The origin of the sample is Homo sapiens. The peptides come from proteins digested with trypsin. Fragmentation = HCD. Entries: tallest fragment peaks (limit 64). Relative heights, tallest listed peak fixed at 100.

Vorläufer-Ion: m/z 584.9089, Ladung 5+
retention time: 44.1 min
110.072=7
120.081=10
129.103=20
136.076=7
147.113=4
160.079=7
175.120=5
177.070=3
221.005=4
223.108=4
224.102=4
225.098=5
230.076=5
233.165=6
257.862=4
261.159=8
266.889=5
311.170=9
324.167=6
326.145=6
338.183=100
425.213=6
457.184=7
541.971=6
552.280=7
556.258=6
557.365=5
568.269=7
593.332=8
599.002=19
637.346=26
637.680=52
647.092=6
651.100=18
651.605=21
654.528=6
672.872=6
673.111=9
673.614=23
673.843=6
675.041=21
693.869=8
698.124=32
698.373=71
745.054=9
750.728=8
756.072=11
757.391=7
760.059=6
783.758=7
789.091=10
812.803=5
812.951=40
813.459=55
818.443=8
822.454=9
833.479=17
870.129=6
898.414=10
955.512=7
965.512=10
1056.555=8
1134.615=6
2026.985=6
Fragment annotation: 175.120: y1+; 338.183: y2+; 1056.555: y8+; 599.002: y14+++; 955.512: y15++; 637.346: y15+++; 675.041: y16+++; 756.072: y18+++; 789.091: y19+++; 457.184: b4+; 556.258: b5+; 898.414: b8+; 324.167: internal SHV; 326.145: internal TSH; 425.213: internal TSHV; 110.072: immonium H; 136.076: immonium Y; 637.680: y15+++ isotope
Candidate sequences:
1. MTSHVVNEIDNILRNKPYSKKDYR | highly likely, 90%
Modifications: none | Molecular formula: C127H206N38O39S | Monoisotopic mass: 2919.5025 Da | Precursor mass error: +1.9 ppm | Explained intensity: 37%